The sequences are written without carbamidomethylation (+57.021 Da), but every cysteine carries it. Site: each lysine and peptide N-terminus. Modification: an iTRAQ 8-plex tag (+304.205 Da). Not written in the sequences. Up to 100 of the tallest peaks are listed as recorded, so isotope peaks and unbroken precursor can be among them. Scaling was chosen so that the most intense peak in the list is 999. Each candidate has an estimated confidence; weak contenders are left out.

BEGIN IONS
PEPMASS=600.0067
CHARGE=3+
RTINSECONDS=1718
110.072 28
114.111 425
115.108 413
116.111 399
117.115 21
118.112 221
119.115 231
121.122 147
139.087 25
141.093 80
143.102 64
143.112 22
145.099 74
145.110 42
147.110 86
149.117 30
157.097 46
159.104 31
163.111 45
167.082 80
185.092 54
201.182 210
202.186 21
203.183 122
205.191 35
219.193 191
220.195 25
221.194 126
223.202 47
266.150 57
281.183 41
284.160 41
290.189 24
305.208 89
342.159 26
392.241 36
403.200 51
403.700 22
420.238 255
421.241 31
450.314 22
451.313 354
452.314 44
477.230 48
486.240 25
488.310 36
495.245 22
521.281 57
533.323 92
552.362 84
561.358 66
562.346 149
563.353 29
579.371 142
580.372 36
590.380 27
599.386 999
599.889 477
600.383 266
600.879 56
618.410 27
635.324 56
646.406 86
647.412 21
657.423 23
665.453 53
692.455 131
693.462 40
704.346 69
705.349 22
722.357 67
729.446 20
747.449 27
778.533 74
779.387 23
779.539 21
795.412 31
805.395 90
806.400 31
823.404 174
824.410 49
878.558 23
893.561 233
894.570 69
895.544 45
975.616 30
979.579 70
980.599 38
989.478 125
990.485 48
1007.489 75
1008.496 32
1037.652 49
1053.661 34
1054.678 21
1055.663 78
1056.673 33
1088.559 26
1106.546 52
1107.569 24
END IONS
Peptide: SEGGSTPSVLQK
Confidence: almost certain
Close rivals: -
Elemental formula: C63[13C]14H132N20[15N]2O26; Share of listed intensity explained: 44%; Observed mass: 1796.998 Da; Specificity: one end was not made by the enzyme; Residues whose order the peaks leave open: none
Annotation:
- reporter ion, 114.111
- reporter ion, 115.108
- reporter ion, 116.111
- reporter ion, 117.115
- reporter ion, 118.112
- reporter ion, 119.115
- reporter ion, 121.122
- int. PSV, 284.160
- y2++, 290.189
- tag ion, 305.208
- b1+, 392.241
- y1+, 451.313
- y1+ 13C, 452.314
- y6++, 488.310
- b2+, 521.281
- y2-H2O+, 561.358
- y2-NH3+, 562.346
- y2-NH3+ 13C, 563.353
- y2+, 579.371
- y2+ 13C, 580.372
- b4+, 635.324
- y3+, 692.455
- y3+ 13C, 693.462
- b5-H2O+, 704.346
- b5-H2O+ 13C, 705.349
- b5+, 722.357
- a6+, 795.412
- b6-H2O+, 805.395
- b6-H2O+ 13C, 806.400
- b6+, 823.404
- b6+ 13C, 824.410
- y5+, 878.558
- y6+, 975.616
- b8-H2O+, 989.478
- b8-H2O+ 13C, 990.485
- b8+, 1007.489
- b8+ 13C, 1008.496
- b9+, 1106.546

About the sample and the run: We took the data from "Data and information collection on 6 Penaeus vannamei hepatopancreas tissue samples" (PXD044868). Sample origin: Penaeus vannamei. Recorded for this sample: material: hepatopancreas; treatment: white spot syndrome virus infection; time: 12 h post infection. Digestion was done with trypsin. Instrument for these spectra: Q Exactive HF.